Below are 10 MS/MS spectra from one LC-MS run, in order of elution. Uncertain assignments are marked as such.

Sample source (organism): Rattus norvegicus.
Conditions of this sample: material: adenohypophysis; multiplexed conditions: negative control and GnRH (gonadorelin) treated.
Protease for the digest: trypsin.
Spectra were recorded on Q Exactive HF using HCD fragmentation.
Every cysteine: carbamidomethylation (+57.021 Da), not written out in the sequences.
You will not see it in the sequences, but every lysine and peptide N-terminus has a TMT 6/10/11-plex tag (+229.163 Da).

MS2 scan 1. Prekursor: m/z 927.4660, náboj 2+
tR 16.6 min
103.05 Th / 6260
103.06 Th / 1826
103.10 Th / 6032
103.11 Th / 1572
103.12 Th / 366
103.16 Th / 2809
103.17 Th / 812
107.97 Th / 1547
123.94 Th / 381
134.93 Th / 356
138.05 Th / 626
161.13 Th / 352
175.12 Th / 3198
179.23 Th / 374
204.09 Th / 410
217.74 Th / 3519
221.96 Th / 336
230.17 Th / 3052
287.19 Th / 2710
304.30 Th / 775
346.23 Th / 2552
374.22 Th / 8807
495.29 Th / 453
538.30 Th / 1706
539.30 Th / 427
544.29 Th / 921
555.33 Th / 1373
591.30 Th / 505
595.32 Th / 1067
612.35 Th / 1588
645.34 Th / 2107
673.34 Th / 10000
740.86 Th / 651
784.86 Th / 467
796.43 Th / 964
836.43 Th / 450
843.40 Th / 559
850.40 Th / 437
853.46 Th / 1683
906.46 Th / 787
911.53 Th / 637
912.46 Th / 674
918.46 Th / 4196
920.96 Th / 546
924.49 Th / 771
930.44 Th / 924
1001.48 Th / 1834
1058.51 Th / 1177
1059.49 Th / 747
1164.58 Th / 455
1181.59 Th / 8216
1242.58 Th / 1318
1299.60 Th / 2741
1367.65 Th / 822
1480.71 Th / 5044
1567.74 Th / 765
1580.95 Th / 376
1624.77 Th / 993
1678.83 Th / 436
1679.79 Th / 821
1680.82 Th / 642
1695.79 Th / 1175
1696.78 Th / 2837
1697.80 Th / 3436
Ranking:
#1 GSP(+15.99)GEP(+15.99)GSAGP(+15.99)AGPP(+15.99)GLR | leaning, 70%
Precursor neutral mass: 1852.917 Da
Labelled peaks:
ion	m/z
y(1)	175.12
intact tag	230.17
b(1)	287.19
a(2)	346.23
b(2)	374.22
y(5)-17	538.30
b(4)	544.29
y(5)	555.33
y(13)^2	591.30
y(6)-17	595.32
y(6)	612.35
a(5)	645.34
b(5)	673.34
y(16)^2	740.86
y(8)	796.43
y(9)-17	836.43
b(7)	843.40
y(9)	853.46
parent-18^2	918.46
y(10)	924.49
b(8)	930.44
b(9)	1001.48
b(10)	1058.51
y(13)	1181.59
b(12)	1242.58
b(13)	1299.60
y(15)	1367.65
y(16)	1480.71
y(17)	1567.74
b(17)	1679.79

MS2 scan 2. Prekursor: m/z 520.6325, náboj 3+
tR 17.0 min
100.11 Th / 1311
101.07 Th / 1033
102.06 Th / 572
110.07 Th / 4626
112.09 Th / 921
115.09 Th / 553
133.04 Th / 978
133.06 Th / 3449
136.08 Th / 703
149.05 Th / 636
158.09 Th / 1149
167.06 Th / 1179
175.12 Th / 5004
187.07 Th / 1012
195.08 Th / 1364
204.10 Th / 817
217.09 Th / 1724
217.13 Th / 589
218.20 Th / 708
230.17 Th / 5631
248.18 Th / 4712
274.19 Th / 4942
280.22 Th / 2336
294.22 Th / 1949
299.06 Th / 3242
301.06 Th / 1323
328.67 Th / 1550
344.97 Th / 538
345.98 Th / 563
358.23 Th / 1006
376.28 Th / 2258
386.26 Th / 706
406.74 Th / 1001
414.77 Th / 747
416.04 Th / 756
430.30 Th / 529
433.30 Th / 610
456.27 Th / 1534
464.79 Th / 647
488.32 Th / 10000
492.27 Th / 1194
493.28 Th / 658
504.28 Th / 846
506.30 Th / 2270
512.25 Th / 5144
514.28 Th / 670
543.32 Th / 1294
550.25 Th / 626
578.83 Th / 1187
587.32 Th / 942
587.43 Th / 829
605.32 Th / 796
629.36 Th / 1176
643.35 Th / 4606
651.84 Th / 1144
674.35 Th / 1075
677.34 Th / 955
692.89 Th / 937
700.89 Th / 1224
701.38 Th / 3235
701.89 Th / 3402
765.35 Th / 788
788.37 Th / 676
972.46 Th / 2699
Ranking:
#1 KPSGPCAEVR picked at isotope +1 | confident, 99%
Modified residues: only the fixed ones
Bonds covered: 7 of 9
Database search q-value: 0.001
Precursor neutral mass: 1558.876 Da (M+1 peak)
Residues whose order the peaks leave open: P2-S3, P5-C6
Labelled peaks:
ion	m/z
imm. E	102.06
imm. R-17	112.09
imm. C(cam)	133.04
y(1)-17	158.09
y(1)	175.12
intact tag	230.17
y(2)	274.19
b(1)^2	294.22
b(3)^2	386.26
b(4)^2	414.77
b(6)^2	543.32
b(7)^2	578.83
b(1)	587.43
b(8)^2	643.35
b(9)^2	692.89
y(7)	788.37
y(9)	972.46

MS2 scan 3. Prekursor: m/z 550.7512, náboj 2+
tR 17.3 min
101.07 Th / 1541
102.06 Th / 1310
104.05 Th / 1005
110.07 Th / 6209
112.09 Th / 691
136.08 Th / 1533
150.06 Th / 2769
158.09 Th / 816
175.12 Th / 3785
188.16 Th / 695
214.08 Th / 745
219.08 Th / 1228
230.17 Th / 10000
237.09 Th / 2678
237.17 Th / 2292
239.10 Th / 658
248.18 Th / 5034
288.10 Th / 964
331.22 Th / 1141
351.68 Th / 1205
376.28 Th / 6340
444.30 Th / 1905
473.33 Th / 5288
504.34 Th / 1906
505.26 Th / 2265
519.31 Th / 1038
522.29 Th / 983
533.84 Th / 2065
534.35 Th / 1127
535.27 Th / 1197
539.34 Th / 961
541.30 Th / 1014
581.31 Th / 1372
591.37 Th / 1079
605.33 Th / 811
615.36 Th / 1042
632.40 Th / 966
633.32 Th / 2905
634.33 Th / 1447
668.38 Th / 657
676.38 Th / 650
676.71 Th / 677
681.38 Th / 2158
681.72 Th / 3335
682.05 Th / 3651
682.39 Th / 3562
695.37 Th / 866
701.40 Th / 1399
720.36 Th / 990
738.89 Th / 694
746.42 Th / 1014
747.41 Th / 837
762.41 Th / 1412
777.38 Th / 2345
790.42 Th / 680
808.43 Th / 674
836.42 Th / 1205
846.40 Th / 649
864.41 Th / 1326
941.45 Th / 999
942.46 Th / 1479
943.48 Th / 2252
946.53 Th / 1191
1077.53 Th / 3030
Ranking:
#1 GSMQSGSSM | confident, 99%
Modified residues: only the fixed ones
Bonds covered: 6 of 8
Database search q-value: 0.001
Protein match: Synaptotagmin-like protein 4 (Sytl4, Q8VHQ7)
Position in protein: 328-336
Precursor neutral mass: 1099.488 Da
Residues whose order the peaks leave open: G1-M3
Labelled peaks:
ion	m/z
imm. Q	101.07
imm. M	104.05
y(1)	150.06
y(2)-18	219.08
intact tag	230.17
y(2)	237.09
b(3)	505.26
a(4)	605.33
b(4)	633.32
b(5)	720.36
b(6)	777.38
a(7)	836.42
b(7)-18	846.40
b(7)	864.41

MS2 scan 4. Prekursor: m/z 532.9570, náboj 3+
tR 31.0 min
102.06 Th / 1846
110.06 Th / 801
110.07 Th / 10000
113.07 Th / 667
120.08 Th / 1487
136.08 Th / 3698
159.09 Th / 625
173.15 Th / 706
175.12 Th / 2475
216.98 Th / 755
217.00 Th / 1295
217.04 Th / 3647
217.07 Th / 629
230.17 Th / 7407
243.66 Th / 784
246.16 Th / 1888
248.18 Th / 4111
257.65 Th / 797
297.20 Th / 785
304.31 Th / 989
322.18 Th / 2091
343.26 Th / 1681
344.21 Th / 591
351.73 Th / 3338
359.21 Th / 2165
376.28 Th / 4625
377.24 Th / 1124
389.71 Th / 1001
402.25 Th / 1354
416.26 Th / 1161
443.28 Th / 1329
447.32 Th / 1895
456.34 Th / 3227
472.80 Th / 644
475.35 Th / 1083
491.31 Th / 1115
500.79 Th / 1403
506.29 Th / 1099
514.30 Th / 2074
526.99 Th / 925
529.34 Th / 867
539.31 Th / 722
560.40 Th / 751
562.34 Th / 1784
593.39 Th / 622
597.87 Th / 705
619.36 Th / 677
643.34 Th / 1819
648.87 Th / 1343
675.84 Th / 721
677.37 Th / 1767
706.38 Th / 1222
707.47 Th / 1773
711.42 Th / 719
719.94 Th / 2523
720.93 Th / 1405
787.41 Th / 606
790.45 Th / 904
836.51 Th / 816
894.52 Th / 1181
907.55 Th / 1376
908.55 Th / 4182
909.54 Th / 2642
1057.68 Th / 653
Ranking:
#1 FHEYLDADK picked at isotope +1 | confident, 99%
Modified residues: only the fixed ones
Bonds covered: 8 of 8
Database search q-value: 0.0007
Protein match: tRNA-dihydrouridine(47) synthase [NAD(P)(+)]-like (Dus3l, Q3KRC5)
Position in protein: 40-48
Precursor neutral mass: 1595.849 Da (M+1 peak)
Residues whose order the peaks leave open: none
Labelled peaks:
ion	m/z
imm. E	102.06
imm. H	110.07
imm. F	120.08
imm. Y	136.08
intact tag	230.17
y(2)^2	246.16
b(2)^2	257.65
b(3)^2	322.18
y(1)	376.28
b(1)	377.24
y(2)	491.31
b(2)	514.30
y(3)	562.34
b(3)	643.34
y(4)	677.37
y(5)	790.45

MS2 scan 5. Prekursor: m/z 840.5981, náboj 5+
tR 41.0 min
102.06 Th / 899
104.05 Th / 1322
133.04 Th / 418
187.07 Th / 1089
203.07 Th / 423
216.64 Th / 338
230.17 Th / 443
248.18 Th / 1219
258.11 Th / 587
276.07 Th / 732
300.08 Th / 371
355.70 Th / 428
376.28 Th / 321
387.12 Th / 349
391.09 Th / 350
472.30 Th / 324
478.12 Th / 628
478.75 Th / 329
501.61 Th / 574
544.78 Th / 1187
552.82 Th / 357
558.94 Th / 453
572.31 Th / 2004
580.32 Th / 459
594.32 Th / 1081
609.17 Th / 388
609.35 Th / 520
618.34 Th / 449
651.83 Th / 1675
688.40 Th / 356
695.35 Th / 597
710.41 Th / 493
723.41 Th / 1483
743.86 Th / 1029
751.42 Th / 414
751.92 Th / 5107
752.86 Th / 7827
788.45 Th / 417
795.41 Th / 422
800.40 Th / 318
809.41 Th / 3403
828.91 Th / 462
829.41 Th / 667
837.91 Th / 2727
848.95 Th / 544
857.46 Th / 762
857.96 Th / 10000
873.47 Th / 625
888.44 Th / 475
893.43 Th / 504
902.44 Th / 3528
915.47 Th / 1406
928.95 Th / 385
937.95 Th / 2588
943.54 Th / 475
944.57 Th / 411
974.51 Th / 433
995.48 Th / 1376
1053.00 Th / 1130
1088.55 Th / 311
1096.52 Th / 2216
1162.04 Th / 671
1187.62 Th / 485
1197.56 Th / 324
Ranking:
#1 GDGGRHPSDEAANGPASGEQADGSLEDSCIVRIGGEEGGR picked at isotope +3 | tentative, 45%
#2 GDGGRHPSDEAAN(+0.98)GPASGEQADGSLEDSCIVRIGGEEGGR picked at isotope +2 | doubtful, 10%
The 1 Da shift has two readings: isotope or deamidation.
Precursor neutral mass: 4197.954 Da (M+3 peak)
Labelled peaks (first sequence):
ion	m/z
imm. E	102.06
imm. C(cam)	133.04
intact tag	230.17
y(12)^2	651.83
y(13)^2	695.35
y(14)-18^2	743.86
y(14)^2	752.86
b(6)	809.41

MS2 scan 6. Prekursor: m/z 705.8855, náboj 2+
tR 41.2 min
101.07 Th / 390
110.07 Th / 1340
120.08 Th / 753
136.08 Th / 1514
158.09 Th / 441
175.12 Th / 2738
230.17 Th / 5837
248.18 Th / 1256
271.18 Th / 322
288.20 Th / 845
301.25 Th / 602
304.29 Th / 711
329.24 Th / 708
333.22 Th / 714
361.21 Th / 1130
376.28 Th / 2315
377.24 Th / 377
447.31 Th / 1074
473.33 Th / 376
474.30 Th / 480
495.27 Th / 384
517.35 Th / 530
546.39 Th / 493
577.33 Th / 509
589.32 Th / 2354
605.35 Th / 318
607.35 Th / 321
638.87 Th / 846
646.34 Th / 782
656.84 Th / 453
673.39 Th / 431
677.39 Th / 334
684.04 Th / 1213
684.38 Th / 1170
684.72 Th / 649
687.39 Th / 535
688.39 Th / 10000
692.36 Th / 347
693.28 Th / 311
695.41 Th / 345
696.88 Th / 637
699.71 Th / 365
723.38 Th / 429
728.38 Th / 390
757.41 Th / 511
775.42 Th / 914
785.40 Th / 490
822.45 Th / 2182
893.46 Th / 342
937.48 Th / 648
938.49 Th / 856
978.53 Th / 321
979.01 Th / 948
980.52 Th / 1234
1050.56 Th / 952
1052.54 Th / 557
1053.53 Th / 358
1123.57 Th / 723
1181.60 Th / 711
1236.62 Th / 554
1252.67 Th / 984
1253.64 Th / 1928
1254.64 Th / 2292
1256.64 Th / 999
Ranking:
#1 MIDVSYNAIR | confident, 99%
Modified residues: only the fixed ones
Bonds covered: 9 of 9
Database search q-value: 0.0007
Protein match: SEC24 homolog C, COPII coat complex component (Sec24c, A0A0G2K626)
Position in protein: 531-540
Precursor neutral mass: 1409.756 Da
Residues whose order the peaks leave open: none
Labelled peaks:
ion	m/z
imm. Y	136.08
y(1)-17	158.09
y(1)	175.12
intact tag	230.17
y(2)-17	271.18
y(2)	288.20
a(1)	333.22
b(1)	361.21
b(2)	474.30
b(3)	589.32
b(4)	688.39
parent-18^2	696.88
y(6)	723.38
b(5)-18	757.41
b(5)	775.42
y(7)	822.45
y(8)	937.48
b(6)	938.49
y(9)	1050.56
b(7)	1052.54
b(8)	1123.57

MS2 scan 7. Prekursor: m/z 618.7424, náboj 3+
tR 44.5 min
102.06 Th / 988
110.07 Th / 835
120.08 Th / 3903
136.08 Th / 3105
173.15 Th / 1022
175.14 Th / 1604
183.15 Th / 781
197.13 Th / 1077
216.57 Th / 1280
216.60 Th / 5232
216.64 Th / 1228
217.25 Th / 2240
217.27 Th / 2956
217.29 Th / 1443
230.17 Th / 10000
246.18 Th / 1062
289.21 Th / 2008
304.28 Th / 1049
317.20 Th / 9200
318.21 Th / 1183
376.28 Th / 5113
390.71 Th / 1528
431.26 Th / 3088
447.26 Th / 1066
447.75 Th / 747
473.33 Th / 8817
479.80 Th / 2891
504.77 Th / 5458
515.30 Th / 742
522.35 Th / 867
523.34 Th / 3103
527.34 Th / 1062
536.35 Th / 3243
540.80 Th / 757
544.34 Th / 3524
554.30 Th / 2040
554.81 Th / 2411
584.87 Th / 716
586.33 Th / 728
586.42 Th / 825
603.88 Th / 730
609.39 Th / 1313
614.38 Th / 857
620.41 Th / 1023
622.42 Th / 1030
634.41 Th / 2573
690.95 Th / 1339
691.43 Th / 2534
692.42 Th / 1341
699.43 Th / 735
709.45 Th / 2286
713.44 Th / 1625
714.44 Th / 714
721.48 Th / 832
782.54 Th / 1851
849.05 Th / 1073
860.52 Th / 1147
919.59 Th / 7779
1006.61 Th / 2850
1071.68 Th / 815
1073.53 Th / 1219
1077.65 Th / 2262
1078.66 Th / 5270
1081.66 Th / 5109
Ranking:
#1 LKEELPVIPK picked at isotope +1 | confident, 99%
Modified residues: only the fixed ones
Bonds covered: 6 of 9
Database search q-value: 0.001
Protein match: Coiled-coil domain-containing protein 86 (Ccdc86, Q5XIB5)
Position in protein: 209-218
Precursor neutral mass: 1853.205 Da (M+1 peak)
Residues whose order the peaks leave open: L1-E4
Labelled peaks:
ion	m/z
imm. E	102.06
intact tag	230.17
y(1)	376.28
y(2)	473.33
b(4)^2	479.80
b(5)-18^2	527.34
b(5)^2	536.35
b(6)^2	584.87
y(3)	586.42
b(7)^2	634.41
b(8)^2	690.95
y(5)	782.54
b(5)	1071.68

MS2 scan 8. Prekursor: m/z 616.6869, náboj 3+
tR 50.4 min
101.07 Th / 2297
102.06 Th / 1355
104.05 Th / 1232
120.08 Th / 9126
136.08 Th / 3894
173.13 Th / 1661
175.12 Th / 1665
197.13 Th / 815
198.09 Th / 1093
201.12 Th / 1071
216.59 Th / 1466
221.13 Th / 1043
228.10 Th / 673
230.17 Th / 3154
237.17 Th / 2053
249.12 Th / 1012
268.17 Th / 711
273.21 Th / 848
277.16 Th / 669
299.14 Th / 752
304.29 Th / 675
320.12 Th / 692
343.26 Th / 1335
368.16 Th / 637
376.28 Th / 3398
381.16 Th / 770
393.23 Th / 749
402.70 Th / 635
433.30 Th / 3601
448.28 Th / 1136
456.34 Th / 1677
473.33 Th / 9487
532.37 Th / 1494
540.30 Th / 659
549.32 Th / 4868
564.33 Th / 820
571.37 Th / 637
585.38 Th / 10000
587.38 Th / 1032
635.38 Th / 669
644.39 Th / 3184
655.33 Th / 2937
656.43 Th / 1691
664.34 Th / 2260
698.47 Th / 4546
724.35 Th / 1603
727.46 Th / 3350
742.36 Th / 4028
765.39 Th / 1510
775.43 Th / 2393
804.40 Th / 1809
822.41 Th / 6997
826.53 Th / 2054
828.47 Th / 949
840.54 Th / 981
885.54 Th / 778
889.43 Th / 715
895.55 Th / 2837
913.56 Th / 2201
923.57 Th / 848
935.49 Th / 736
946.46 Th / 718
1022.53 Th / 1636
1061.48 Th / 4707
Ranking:
#1 LLELQSIGTN(+0.98)NFLR | confident, 98%
Modified residues: deamidation on N10
Bonds covered: 11 of 13
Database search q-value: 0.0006
Protein match: Mitochondrial proton/calcium exchanger protein (Letm1, Q5XIN6)
Position in protein: 331-344
Precursor neutral mass: 1847.039 Da
Residues whose order the peaks leave open: N11-L13
Labelled peaks:
ion	m/z
imm. Q	101.07
imm. E	102.06
imm. F	120.08
internal SI-28	173.13
y(1)	175.12
internal SI	201.12
intact tag	230.17
b(1)	343.26
y(7)-18^2	402.70
b(2)	456.34
y(4)	549.32
b(3)	585.38
y(5)	664.34
b(4)	698.47
y(6)	765.39
y(7)-18	804.40
y(7)	822.41
b(5)	826.53
b(6)-18	895.55
b(6)	913.56
y(8)	935.49
y(9)	1022.53

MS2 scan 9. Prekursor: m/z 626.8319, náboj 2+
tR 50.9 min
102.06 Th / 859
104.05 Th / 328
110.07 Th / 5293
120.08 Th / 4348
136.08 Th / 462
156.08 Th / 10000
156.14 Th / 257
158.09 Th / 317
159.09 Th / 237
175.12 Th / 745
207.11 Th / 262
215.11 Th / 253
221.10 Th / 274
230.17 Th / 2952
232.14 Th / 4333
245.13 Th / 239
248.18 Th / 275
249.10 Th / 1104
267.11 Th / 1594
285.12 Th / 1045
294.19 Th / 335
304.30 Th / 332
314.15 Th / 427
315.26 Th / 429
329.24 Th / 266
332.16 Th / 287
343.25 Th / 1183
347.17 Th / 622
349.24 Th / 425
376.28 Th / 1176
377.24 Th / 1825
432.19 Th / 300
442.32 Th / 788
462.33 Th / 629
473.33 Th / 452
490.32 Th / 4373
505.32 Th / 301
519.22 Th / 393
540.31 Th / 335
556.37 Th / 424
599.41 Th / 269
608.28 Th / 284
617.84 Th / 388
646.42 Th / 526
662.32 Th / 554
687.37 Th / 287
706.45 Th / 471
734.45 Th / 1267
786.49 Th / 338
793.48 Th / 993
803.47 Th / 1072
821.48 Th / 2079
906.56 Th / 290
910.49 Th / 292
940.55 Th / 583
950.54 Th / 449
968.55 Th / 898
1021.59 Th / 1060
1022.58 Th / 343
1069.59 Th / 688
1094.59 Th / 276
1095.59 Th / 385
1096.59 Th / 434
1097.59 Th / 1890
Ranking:
#1 FLPFSFEH | confident, 99%
Modified residues: only the fixed ones
Bonds covered: 6 of 7
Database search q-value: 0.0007
Protein match: V-type proton ATPase 116 kDa subunit a 1 (Atp6v0a1, P25286)
Position in protein: 823-830
Precursor neutral mass: 1251.649 Da
Residues whose order the peaks leave open: P3-F4
Labelled peaks:
ion	m/z
imm. E	102.06
imm. H	110.07
imm. F	120.08
y(1)	156.08
intact tag	230.17
internal PF	245.13
y(2)-18	267.11
y(2)	285.12
internal PFS-18	314.15
internal PFS	332.16
a(1)	349.24
b(1)	377.24
y(3)	432.19
a(2)	462.33
b(2)	490.32
y(4)	519.22
internal PFSFE	608.28
a(4)	706.45
b(4)	734.45
a(5)	793.48
b(5)-18	803.47
b(5)	821.48
a(6)	940.55
b(6)-18	950.54
b(6)	968.55
b(7)	1097.59

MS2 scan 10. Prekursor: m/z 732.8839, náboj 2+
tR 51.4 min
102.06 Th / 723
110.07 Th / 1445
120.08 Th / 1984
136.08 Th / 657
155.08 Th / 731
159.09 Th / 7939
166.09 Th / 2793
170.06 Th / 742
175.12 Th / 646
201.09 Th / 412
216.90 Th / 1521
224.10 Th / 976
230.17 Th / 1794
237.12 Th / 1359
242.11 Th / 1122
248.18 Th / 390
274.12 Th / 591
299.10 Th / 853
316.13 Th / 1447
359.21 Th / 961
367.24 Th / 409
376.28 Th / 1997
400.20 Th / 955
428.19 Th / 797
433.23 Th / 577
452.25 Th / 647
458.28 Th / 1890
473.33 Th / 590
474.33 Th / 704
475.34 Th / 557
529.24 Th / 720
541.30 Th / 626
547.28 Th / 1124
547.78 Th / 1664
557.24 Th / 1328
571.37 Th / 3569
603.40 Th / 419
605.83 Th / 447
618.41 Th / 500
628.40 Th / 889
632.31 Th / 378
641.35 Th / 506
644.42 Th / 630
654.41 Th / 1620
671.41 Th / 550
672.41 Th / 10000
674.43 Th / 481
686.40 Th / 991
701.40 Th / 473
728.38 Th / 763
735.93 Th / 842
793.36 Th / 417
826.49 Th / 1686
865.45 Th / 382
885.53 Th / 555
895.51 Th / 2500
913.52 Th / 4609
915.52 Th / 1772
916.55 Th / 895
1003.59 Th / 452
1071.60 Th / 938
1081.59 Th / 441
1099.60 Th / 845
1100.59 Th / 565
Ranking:
#1 EVLTPGSWEAF | confident, 99%
Modified residues: only the fixed ones
Bonds covered: 9 of 10
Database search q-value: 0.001
Protein match: Tuftelin-interacting protein 11 (Tfip11, Q5U2Y6)
Position in protein: 597-607
Precursor neutral mass: 1463.753 Da
Residues whose order the peaks leave open: P5-G6
Labelled peaks:
ion	m/z
imm. E	102.06
imm. F	120.08
internal PG	155.08
imm. W	159.09
y(1)	166.09
internal EA	201.09
internal PGS-18	224.10
intact tag	230.17
y(2)	237.12
internal PGS	242.11
internal SW	274.12
internal WE	316.13
b(1)	359.21
internal PGSW	428.19
b(2)	458.28
internal PGSWE	557.24
b(3)	571.37
a(4)	644.42
b(4)-18	654.41
b(4)	672.41
y(7)	793.36
b(6)	826.49
a(7)	885.53
b(7)-18	895.51
b(7)	913.52
b(8)-18	1081.59
b(8)	1099.60